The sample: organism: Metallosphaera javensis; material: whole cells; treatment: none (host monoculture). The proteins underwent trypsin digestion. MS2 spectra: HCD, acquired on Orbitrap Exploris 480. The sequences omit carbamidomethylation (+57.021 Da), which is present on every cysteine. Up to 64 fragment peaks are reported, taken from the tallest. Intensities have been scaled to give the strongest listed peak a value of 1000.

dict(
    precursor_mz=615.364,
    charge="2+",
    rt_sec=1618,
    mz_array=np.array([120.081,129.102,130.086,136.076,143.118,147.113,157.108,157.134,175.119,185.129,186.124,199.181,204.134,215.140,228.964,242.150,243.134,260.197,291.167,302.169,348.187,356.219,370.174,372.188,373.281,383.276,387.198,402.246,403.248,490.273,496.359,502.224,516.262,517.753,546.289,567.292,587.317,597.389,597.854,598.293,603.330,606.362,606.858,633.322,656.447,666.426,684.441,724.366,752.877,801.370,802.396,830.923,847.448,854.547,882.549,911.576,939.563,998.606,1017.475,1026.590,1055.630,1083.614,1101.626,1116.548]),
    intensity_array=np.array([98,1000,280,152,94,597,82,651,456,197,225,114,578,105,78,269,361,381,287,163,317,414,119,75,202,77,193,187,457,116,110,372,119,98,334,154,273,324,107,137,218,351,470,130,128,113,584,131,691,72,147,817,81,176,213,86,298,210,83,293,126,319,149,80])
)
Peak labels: 147.113 [y(1) +K] | 204.134 [y(2) +G] | 291.167 [y(3) +S] | 348.187 [y(4) +G] | 546.289 [y(6) +PT] | 633.322 [y(7) +S] | 847.448 [y(9) +LT] | 383.276 [b(3) +RLL] | 496.359 [b(4) +L] | 684.441 [b(6) +TS] | 882.549 [b(8) +PT] | 939.563 [b(9) +G] | 1026.590 [b(10) +S] | 1083.614 [b(11) +G] | 129.102 [y(1)-H2O] | 130.086 [y(1)-NH3] | 186.124 [y(2)-H2O] | 666.426 [b(6)-H2O] | 656.447 [a(6)] | 854.547 [a(8)] | 998.606 [a(10)] | 606.362 [p-H2O^2] | 606.858 [p-NH3^2] | 302.169 [int(LTS)]
Candidate sequences:
  RLLLTSPTGSGK, 99%
Mods: none
Formula: C53H96N16O17
Calculated mass: 1228.7139 Da
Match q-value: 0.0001
Order not shown by the fragments: R1-L3, P7-T8